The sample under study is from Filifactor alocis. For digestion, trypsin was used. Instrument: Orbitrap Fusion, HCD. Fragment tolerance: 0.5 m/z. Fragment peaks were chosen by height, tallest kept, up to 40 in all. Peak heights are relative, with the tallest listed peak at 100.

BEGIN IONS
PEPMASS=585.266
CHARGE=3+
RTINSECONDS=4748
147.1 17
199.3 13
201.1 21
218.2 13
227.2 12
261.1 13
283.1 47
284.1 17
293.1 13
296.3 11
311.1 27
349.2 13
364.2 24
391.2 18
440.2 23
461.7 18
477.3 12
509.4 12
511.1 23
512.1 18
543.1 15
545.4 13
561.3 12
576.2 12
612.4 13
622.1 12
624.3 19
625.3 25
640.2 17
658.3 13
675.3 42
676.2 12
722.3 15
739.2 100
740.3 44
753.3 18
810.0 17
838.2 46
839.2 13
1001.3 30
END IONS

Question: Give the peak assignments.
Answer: 147.1 = y1, 218.2 = y2, 349.2 = y3, 625.3 = y5, 739.2 = y6, 838.2 = y7, 1001.3 = y8, 622.1 = y10^2, 311.1 = b2, 440.2 = b3, 511.1 = b4, 624.3 = b5, 753.3 = b6, 201.1 = y2-17, 293.1 = b2-18, 283.1 = a2, 722.3 = y12^2 or y6-17, 740.3 = y6 iso1, 839.2 = y7 iso1

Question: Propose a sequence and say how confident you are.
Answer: FYEAIEYVNM[+15.9949]EMAK (strong, 90%) / FYEAIEYVNMEM[+15.9949]AK (very weak, 5%)
Positional isomers that this scan does not fully resolve.

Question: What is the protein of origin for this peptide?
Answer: Arginine biosynthesis bifunctional protein ArgJ (argJ, D6GTX8), residues 257 to 270.

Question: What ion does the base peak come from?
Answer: It is y6 at m/z 739.2: the last 6 residues (NMEMAK), charge 1+.

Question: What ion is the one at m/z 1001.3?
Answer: m/z 1001.3: y8, the last 8 residues (YVNMEMAK), charge 1+.

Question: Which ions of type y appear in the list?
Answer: y1, y2, y3, y5, y6, y7, y8 and y10.